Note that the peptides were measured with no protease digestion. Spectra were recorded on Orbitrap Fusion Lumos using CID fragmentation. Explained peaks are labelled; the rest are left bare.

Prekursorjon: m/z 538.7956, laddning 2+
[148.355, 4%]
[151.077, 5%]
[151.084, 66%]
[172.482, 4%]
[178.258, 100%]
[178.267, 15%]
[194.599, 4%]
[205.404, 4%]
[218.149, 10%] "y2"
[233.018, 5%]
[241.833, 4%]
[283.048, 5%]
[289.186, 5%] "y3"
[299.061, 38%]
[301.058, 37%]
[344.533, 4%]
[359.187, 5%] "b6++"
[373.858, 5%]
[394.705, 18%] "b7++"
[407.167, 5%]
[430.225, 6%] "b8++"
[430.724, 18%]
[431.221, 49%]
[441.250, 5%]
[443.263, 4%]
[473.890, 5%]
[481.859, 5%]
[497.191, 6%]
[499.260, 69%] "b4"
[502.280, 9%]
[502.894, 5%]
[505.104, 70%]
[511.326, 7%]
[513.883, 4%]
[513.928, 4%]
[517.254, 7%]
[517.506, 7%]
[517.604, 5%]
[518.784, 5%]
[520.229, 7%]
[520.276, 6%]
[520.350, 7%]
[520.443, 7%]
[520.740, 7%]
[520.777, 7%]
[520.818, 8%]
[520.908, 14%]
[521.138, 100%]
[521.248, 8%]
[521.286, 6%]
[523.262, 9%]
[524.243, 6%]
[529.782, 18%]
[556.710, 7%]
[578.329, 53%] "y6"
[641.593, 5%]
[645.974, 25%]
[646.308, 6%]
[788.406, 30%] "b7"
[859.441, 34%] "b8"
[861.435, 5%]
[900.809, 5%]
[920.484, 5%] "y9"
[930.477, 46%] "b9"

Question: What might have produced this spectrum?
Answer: RVQDAFAAAK 99%

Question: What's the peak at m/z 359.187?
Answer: m/z 359.187 corresponds to b6++, i.e. the first 6 residues (RVQDAF), charge 2+.

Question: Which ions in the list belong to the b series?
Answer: b4, b6, b7, b8 and b9.